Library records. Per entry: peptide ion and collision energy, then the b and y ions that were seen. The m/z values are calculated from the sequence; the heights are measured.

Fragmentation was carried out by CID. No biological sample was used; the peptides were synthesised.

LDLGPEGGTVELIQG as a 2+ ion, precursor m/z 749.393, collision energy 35
1294.69 (100.0) b(13)
939.48 (72.0) b(10)
1181.60 (54.0) b(12)
559.31 (46.0) y(5)
1068.52 (42.0) b(11)
840.41 (36.0) b(9)
625.32 (34.0) b(6)
658.38 (32.0) y(6)
873.47 (20.0) y(9)
430.27 (14.0) y(4)
682.34 (12.0) b(7)
739.36 (12.0) b(8)
317.18 (8.0) y(3)
1156.58 (8.0) y(12)
816.45 (6.0) y(8)
1099.56 (6.0) y(11)
342.20 (4.0) b(3)
399.22 (4.0) b(4)
759.42 (4.0) y(7)

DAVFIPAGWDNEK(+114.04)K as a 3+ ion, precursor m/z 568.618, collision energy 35
709.86 (100.0) y(11)²⁺
759.39 (18.0) y(12)²⁺
579.78 (15.0) y(9)²⁺
636.32 (14.0) y(10)²⁺
286.14 (8.0) b(3)
187.07 (5.0) b(2)
433.21 (2.0) b(4)
546.29 (2.0) b(5)

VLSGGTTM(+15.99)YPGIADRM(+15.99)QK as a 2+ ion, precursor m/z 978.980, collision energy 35
1031.53 (100.0) y(9)
872.90 (75.0) y(16)²⁺
578.31 (50.0) y(4)
764.37 (37.5) y(6)
829.39 (37.5) y(15)²⁺
929.45 (37.5) y(17)²⁺
1194.59 (37.5) y(10)
1379.65 (37.5) b(14)
905.93 (25.0) b(17)²⁺
926.43 (25.0) b(9)
934.48 (25.0) y(8)
768.38 (12.5) b(15)²⁺
772.37 (12.5) y(13)²⁺
1193.59 (12.5) b(12)

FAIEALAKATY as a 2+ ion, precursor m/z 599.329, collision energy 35
1016.58 (100.0) b(10)
915.53 (62.9) b(9)
508.79 (61.3) b(10)²⁺
553.30 (54.8) y(5)
482.26 (40.3) y(4)
716.40 (40.3) b(7)
283.13 (37.1) y(2)
666.38 (33.9) y(6)
866.46 (33.9) y(8)
645.36 (32.3) b(6)
737.42 (30.6) y(7)
844.49 (30.6) b(8)
532.28 (27.4) b(5)
490.28 (24.2) y(9)²⁺
182.08 (22.6) y(1)
525.80 (22.6) y(10)²⁺
979.55 (21.0) y(9)
354.17 (17.7) y(3)
461.24 (16.1) b(4)
219.11 (9.7) b(2)
1050.58 (9.7) y(10)
332.20 (8.1) b(3)
433.73 (8.1) y(8)²⁺
422.75 (6.5) b(8)²⁺
458.27 (6.5) b(9)²⁺
277.15 (3.2) y(5)²⁺
369.21 (3.2) y(7)²⁺

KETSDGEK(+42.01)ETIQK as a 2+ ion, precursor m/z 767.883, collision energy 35
974.52 (100.0) y(8)
561.25 (49.0) b(5)
1260.60 (40.0) b(11)
1277.62 (40.0) y(11)
1388.65 (29.0) b(12)
1406.66 (29.0) y(12)
788.45 (24.0) y(6)
1046.46 (23.0) b(9)
489.30 (19.0) y(4)
1176.57 (18.0) y(10)
917.42 (16.0) b(8)
1089.54 (16.0) y(9)
747.32 (14.0) b(7)
618.27 (13.0) b(6)
258.14 (12.0) b(2)
1147.51 (12.0) b(10)
703.84 (10.0) y(12)²⁺
275.17 (9.0) y(2)
388.26 (7.0) y(3)
359.19 (5.0) b(3)
639.31 (4.0) y(11)²⁺
694.83 (3.0) b(12)²⁺
446.22 (2.0) b(4)
545.27 (2.0) y(9)²⁺
574.26 (2.0) b(10)²⁺
588.79 (1.0) y(10)²⁺
630.80 (1.0) b(11)²⁺

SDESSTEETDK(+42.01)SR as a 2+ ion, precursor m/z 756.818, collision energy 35
777.37 (100.0) y(6)
648.33 (87.0) y(5)
1007.46 (75.0) y(8)
906.42 (73.0) y(7)
1094.50 (53.0) y(9)
547.28 (51.0) y(4)
1181.53 (37.0) y(10)
432.26 (31.0) y(3)
655.79 (29.0) y(11)²⁺
1251.49 (28.0) b(11)
736.26 (24.0) b(7)
865.31 (24.0) b(8)
419.14 (20.0) b(4)
262.15 (19.0) y(2)
966.35 (19.0) b(9)
1081.38 (17.0) b(10)
1338.52 (15.0) b(12)
332.11 (14.0) b(3)
607.22 (10.0) b(6)
506.17 (8.0) b(5)
591.27 (6.0) y(10)²⁺
713.30 (4.0) y(12)²⁺
1310.57 (3.0) y(11)
453.71 (2.0) y(7)²⁺

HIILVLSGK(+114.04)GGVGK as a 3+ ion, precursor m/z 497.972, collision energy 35
576.39 (100.0) b(5)
689.47 (76.0) b(6)
402.22 (67.0) y(8)²⁺
803.44 (54.0) y(8)
458.76 (45.0) y(9)²⁺
417.25 (44.0) y(5)
358.71 (33.0) y(7)²⁺
716.40 (28.0) y(7)
477.32 (26.0) b(4)
621.38 (26.0) y(12)²⁺
388.76 (18.0) b(7)²⁺
204.13 (16.0) y(2)
677.92 (13.0) y(13)²⁺
330.20 (12.0) y(6)²⁺
659.38 (12.0) y(6)
776.50 (12.0) b(7)
251.15 (10.0) b(2)
345.24 (10.0) b(6)²⁺
360.22 (9.0) y(4)
916.52 (9.0) y(9)
303.20 (8.0) y(3)
538.33 (8.0) b(9)²⁺
644.89 (8.0) b(12)²⁺
673.40 (8.0) b(13)²⁺
364.23 (6.0) b(3)
566.85 (5.0) b(10)²⁺
147.11 (4.0) y(1)
508.30 (4.0) y(10)²⁺
564.84 (3.0) y(11)²⁺
833.52 (3.0) b(8)
1015.59 (3.0) y(10)
595.36 (2.0) b(11)²⁺

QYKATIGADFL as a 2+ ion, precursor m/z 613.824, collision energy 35
548.28 (100.0) b(10)²⁺
592.31 (50.9) b(5)
522.26 (37.7) y(5)
948.48 (28.3) b(9)
417.23 (26.4) b(8)²⁺
474.74 (26.4) b(9)²⁺
465.23 (24.5) y(4)
279.17 (20.8) y(2)
705.39 (18.9) b(6)
833.45 (18.9) b(8)
635.34 (15.1) y(6)
394.20 (13.2) y(3)
935.52 (13.2) y(9)
491.26 (11.3) b(4)
736.39 (11.3) y(7)
807.42 (9.4) y(8)
353.20 (7.6) b(6)²⁺
549.80 (7.6) y(10)²⁺
468.26 (5.7) y(9)²⁺
762.41 (5.7) b(7)
1095.55 (5.7) b(10)
292.13 (3.8) b(2)
420.22 (1.9) b(3)
1098.58 (1.9) y(10)

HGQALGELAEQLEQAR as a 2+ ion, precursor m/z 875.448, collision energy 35
1243.63 (100.0) y(11)
944.48 (61.0) y(8)
1057.56 (54.0) y(9)
1427.75 (35.0) y(13)
1356.71 (33.0) y(12)
744.40 (32.0) y(6)
806.42 (30.0) b(8)
507.27 (27.0) b(5)
1186.61 (21.0) y(10)
693.33 (20.0) b(7)
1006.50 (20.0) b(10)
503.26 (18.0) y(4)
1555.81 (17.0) y(14)
616.34 (16.0) y(5)
1376.68 (15.0) b(13)
374.21 (13.0) y(3)
394.18 (12.0) b(4)
1247.64 (12.0) b(12)
778.41 (11.0) y(14)²⁺
1134.55 (10.0) b(11)
1612.83 (10.0) y(15)
564.29 (9.0) b(6)
323.15 (8.0) b(3)
688.84 (8.0) b(13)²⁺
1575.78 (6.0) b(15)
1504.74 (5.0) b(14)
622.32 (4.0) y(11)²⁺
788.39 (4.0) b(15)²⁺
246.16 (2.0) y(2)
567.78 (2.0) b(11)²⁺
624.32 (2.0) b(12)²⁺
714.38 (2.0) y(13)²⁺
439.23 (1.0) b(9)²⁺
472.74 (1.0) y(8)²⁺
678.86 (1.0) y(12)²⁺
752.87 (1.0) b(14)²⁺

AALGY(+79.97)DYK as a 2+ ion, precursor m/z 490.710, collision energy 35
419.67 (100.0) y(6)²⁺
725.25 (61.0) y(5)
838.34 (43.0) y(6)
310.18 (22.0) y(2)
671.24 (20.0) b(6)
256.17 (10.0) b(3)
455.19 (8.0) y(7)²⁺
668.23 (8.0) y(4)
143.08 (2.0) b(2)
313.19 (2.0) b(4)
425.20 (2.0) y(3)
556.22 (1.0) b(5)
834.31 (1.0) b(7)
909.38 (1.0) y(7)